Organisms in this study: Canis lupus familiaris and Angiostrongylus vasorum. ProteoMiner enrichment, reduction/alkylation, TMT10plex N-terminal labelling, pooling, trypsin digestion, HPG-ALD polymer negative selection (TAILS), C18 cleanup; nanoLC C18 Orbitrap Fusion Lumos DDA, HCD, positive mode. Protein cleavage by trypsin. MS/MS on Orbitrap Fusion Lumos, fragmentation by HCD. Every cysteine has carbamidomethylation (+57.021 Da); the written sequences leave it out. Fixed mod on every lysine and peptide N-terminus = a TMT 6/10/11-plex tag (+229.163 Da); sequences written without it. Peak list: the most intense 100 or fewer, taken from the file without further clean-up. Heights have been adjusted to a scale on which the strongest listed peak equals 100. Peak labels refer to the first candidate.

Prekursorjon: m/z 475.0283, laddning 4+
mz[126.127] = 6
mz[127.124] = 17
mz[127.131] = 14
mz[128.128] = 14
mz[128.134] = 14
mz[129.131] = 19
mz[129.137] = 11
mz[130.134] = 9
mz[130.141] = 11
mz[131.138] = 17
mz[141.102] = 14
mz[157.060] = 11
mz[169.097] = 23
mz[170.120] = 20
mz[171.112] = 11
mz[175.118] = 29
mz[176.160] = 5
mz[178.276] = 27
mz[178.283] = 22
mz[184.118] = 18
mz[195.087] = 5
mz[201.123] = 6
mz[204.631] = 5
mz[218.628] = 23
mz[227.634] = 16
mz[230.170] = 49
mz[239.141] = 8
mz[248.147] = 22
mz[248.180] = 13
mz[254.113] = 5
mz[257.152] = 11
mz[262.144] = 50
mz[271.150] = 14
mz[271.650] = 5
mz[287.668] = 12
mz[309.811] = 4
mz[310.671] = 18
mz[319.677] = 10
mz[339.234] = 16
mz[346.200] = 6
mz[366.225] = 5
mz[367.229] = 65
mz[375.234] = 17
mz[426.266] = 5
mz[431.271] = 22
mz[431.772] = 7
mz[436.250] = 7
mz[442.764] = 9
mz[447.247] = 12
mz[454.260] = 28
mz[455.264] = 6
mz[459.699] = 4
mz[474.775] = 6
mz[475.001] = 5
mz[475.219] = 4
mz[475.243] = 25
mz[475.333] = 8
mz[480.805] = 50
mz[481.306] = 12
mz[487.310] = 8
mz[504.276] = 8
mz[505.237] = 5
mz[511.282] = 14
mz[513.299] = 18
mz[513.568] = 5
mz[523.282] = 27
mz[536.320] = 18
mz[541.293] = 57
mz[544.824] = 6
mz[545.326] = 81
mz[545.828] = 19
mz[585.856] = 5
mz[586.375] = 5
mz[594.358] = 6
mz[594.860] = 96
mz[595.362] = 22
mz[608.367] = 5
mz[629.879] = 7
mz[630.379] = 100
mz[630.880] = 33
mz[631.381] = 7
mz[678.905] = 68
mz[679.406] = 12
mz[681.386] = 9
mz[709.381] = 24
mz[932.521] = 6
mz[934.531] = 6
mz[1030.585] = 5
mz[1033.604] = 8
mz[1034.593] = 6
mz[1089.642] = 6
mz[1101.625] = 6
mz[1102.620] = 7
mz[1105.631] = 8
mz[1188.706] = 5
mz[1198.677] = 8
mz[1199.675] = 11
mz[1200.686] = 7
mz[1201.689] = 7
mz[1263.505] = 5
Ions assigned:
* 175.118 = y1
* 375.234 = y3
* 504.276 = y4
* 431.271 = y5²⁺
* 480.805 = y6²⁺
* 1089.642 = y7
* 545.326 = y7²⁺
* 1188.706 = y8
* 594.860 = y8²⁺
* 630.379 = y9²⁺
* 678.905 = y10²⁺
* 367.229 = b1
* 184.118 = b1²⁺
* 454.260 = b2
* 227.634 = b2²⁺
* 541.293 = b3
* 271.150 = b3²⁺
* 319.677 = b4²⁺
* 709.381 = b5
* 536.320 = y7-H2O²⁺
* 585.856 = y8-H2O²⁺
* 436.250 = b2-H2O
* 218.628 = b2-H2O²⁺
* 523.282 = b3-H2O
* 262.144 = b3-H2O²⁺
* 310.671 = b4-H2O²⁺
* 339.234 = a1
* 426.266 = a2
* 513.299 = a3
* 681.386 = a5
* 141.102 = internal PA-CO
* 169.097 = internal PA
* 171.112 = internal AV
* 201.123 = internal TV
* 487.310 = internal KE
* 586.375 = internal EVK
* 230.170 = whole tag
* 126.127 = tag reporter
* 127.124 = tag reporter
* 127.131 = tag reporter
* 128.128 = tag reporter
* 128.134 = tag reporter
* 129.131 = tag reporter
* 129.137 = tag reporter
* 130.134 = tag reporter
* 130.141 = tag reporter
* 131.138 = tag reporter
* 271.650 = b3²⁺ 13C
* 431.772 = y5²⁺ 13C
* 455.264 = b2 13C
* 481.306 = y6²⁺ 13C
* 545.828 = y7²⁺ 13C
* 595.362 = y8²⁺ 13C
* 630.880 = y9²⁺ 13C
* 631.381 = y9²⁺ 13C2
* 679.406 = y10²⁺ 13C
Best hit: HSSPAVEVKETVR (0.99)
PTMs: only the fixed ones; Chemical formula: C77[13C]8H143N21[15N]2O25; Precursor error: +0.3 ppm; Bond coverage: 11 of 12; Precursor neutral mass: 1896.084 Da